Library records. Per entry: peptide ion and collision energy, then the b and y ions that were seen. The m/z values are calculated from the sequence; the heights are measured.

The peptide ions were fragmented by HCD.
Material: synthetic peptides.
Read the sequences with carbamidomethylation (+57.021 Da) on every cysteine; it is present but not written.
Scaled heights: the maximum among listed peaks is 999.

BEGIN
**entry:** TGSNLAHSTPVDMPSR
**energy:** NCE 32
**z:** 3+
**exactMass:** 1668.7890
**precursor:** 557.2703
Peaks
159.076 ... 440 [b2]; 175.119 ... 110 [y1]; 180.106 ... 40 [y3²⁺]; 245.626 ... 20 [y4²⁺]; 246.108 ... 70 [b3];
262.151 ... 30 [y2]; 352.673 ... 10 [y6²⁺]; 359.204 ... 539 [y3]; 360.151 ... 30 [b4]; 384.685 ... 30 [b8²⁺];
401.200 ... 390 [y7²⁺]; 435.209 ... 30 [b9²⁺]; 451.724 ... 30 [y8²⁺]; 473.235 ... 60 [b5]; 483.736 ... 30 [b10²⁺];
490.244 ... 869 [y4]; 544.273 ... 30 [b6]; 563.769 ... 180 [y10²⁺]; 590.783 ... 90 [b12²⁺]; 599.288 ... 80 [y11²⁺];
605.271 ... 999 [y5]; 655.830 ... 60 [y12²⁺]; 681.331 ... 70 [b7]; 704.340 ... 270 [y6]; 712.851 ... 90 [y13²⁺];
756.367 ... 270 [y14²⁺]; 768.363 ... 80 [b8]; 784.878 ... 270 [y15²⁺]; 801.392 ... 769 [y7]; 869.411 ... 170 [b9];
902.440 ... 140 [y8]; 989.472 ... 240 [y9]; 1126.531 ... 110 [y10]; 1180.559 ... 40 [b12]; 1197.568 ... 40 [y11]
END

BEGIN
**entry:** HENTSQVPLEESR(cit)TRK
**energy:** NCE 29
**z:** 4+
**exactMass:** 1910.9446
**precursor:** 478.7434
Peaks
267.109 ... 170 [b2]; 285.119 ... 20 [b5²⁺]; 349.149 ... 20 [b6²⁺]; 372.872 ... 190 [y9³⁺]; 381.152 ... 30 [b3];
404.262 ... 40 [y3]; 453.736 ... 50 [y7²⁺]; 482.199 ... 110 [b4]; 510.278 ... 70 [y8²⁺]; 558.804 ... 999 [y9²⁺];
569.231 ... 70 [b5]; 608.338 ... 100 [y10²⁺]; 648.379 ... 40 [y5]; 672.367 ... 40 [y11²⁺]; 697.290 ... 320 [b6];
777.421 ... 50 [y6]; 796.358 ... 40 [b7]; 906.464 ... 100 [y7]; 1019.548 ... 40 [y8]; 1116.601 ... 30 [y9]
END

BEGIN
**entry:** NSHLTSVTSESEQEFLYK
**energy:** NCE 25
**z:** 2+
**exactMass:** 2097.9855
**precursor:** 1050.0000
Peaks
147.113 ... 91 [y1]; 310.176 ... 363 [y2]; 339.141 ... 666 [b3]; 423.260 ... 182 [y3]; 452.225 ... 741 [b4];
553.273 ... 333 [b5]; 570.329 ... 212 [y4]; 640.305 ... 182 [b6]; 699.371 ... 91 [y5]; 739.373 ... 242 [b7];
765.339 ... 91 [b14²⁺]; 827.430 ... 106 [y6]; 838.874 ... 91 [b15²⁺]; 840.421 ... 151 [b8]; 880.933 ... 45 [y15²⁺];
949.463 ... 999 [y16²⁺]; 976.947 ... 76 [b17²⁺]; 992.979 ... 166 [y17²⁺]; 1043.504 ... 242 [y8]; 1056.496 ... 121 [b10];
1172.547 ... 106 [y9]; 1259.579 ... 394 [y10]; 1272.570 ... 61 [b12]; 1360.627 ... 939 [y11]; 1400.629 ... 76 [b13];
1459.695 ... 257 [y12]; 1529.671 ... 91 [b14]; 1546.727 ... 454 [y13]; 1647.775 ... 681 [y14]; 1760.859 ... 272 [y15];
1789.824 ... 151 [b16]
END

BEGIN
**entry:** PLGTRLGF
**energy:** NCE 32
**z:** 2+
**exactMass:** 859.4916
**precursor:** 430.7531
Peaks
166.086 ... 40 [y1]; 211.144 ... 80 [b2]; 223.108 ... 20 [y2]; 492.293 ... 10 [y4]; 593.341 ... 40 [y5];
650.362 ... 999 [y6]; 763.446 ... 699 [y7]
END

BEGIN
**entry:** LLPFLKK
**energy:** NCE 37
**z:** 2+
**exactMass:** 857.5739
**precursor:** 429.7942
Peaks
147.113 ... 270 [y1]; 227.175 ... 220 [b2]; 275.208 ... 709 [y2]; 316.710 ... 460 [y5²⁺]; 388.292 ... 529 [y3];
471.297 ... 10 [b4]; 535.360 ... 589 [y4]; 632.413 ... 999 [y5]; 745.497 ... 40 [y6]
END

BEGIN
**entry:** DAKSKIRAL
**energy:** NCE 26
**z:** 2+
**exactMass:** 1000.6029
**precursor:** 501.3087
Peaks
408.277 ... 666 [y7²⁺]; 443.795 ... 999 [y8²⁺]; 472.324 ... 166 [y4]; 600.419 ... 166 [y5]; 687.451 ... 833 [y6]
END

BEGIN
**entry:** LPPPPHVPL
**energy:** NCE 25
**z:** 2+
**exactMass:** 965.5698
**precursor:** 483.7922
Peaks
211.144 ... 360 [b2]; 229.155 ... 500 [y2]; 308.197 ... 20 [b3]; 320.184 ... 20 [b6²⁺]; 328.223 ... 20 [y3];
369.719 ... 30 [b7²⁺]; 378.724 ... 190 [y7²⁺]; 427.250 ... 529 [y8²⁺]; 562.335 ... 30 [y5]; 639.361 ... 20 [b6];
659.388 ... 90 [y6]; 738.430 ... 240 [b7]; 756.440 ... 999 [y7]; 853.493 ... 40 [y8]
END

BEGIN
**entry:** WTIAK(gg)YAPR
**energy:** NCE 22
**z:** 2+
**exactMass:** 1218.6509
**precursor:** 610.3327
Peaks
175.119 ... 50 [y1]; 272.172 ... 879 [y2]; 288.134 ... 589 [b2]; 343.209 ... 290 [y3]; 401.218 ... 130 [b3];
466.769 ... 549 [y7²⁺]; 472.255 ... 160 [b4]; 506.272 ... 639 [y4]; 517.293 ... 140 [y8²⁺]; 714.393 ... 340 [b5];
748.410 ... 440 [y5]; 819.447 ... 949 [y6]; 877.457 ... 230 [b6]; 932.531 ... 999 [y7]; 948.494 ... 629 [b7];
1033.579 ... 320 [y8]; 1045.547 ... 60 [b8]
END

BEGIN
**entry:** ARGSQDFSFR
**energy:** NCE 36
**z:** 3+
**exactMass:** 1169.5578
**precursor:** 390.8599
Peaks
175.119 ... 509 [y1]; 228.146 ... 110 [b2]; 285.167 ... 60 [b3]; 322.187 ... 370 [y2]; 372.199 ... 310 [b4];
409.219 ... 999 [y3]; 500.258 ... 190 [b5]; 556.288 ... 360 [y4]; 615.284 ... 549 [b6]; 671.315 ... 140 [y5]
END

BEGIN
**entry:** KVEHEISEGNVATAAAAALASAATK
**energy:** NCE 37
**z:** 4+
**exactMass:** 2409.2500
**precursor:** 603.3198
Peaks
147.113 ... 120 [y1]; 228.171 ... 10 [b2]; 248.160 ... 280 [y2]; 312.161 ... 40 [b5²⁺]; 319.198 ... 200 [y3];
331.198 ... 30 [y7²⁺]; 357.213 ... 30 [b3]; 368.703 ... 50 [b6²⁺]; 390.235 ... 170 [y4]; 408.207 ... 50 [b11³⁺];
412.219 ... 30 [b7²⁺]; 431.886 ... 30 [b12³⁺]; 465.569 ... 70 [b13³⁺]; 476.740 ... 50 [b8²⁺]; 477.267 ... 490 [y5];
489.248 ... 30 [b14³⁺]; 494.272 ... 60 [b4]; 505.251 ... 130 [b9²⁺]; 512.927 ... 30 [b15³⁺]; 548.304 ... 859 [y6];
562.273 ... 999 [b10²⁺]; 611.807 ... 749 [b11²⁺]; 623.315 ... 110 [b5]; 647.325 ... 320 [b12²⁺]; 661.388 ... 529 [y7];
674.348 ... 20 [b21³⁺]; 697.849 ... 220 [b13²⁺]; 732.425 ... 500 [y8]; 733.368 ... 240 [b14²⁺]; 736.399 ... 120 [b6];
755.389 ... 30 [b24³⁺]; 761.392 ... 20 [y24³⁺]; 768.886 ... 270 [b15²⁺]; 803.462 ... 330 [y9]; 823.431 ... 60 [b7];
839.923 ... 50 [b17²⁺]; 874.499 ... 220 [y10]; 894.479 ... 10 [y20²⁺]; 945.536 ... 120 [y11]; 952.473 ... 50 [b8];
1009.495 ... 70 [b9]; 1016.573 ... 10 [y12]; 1117.621 ... 30 [y13]; 1123.538 ... 180 [b10]; 1222.606 ... 50 [b11];
1293.643 ... 30 [b12]
END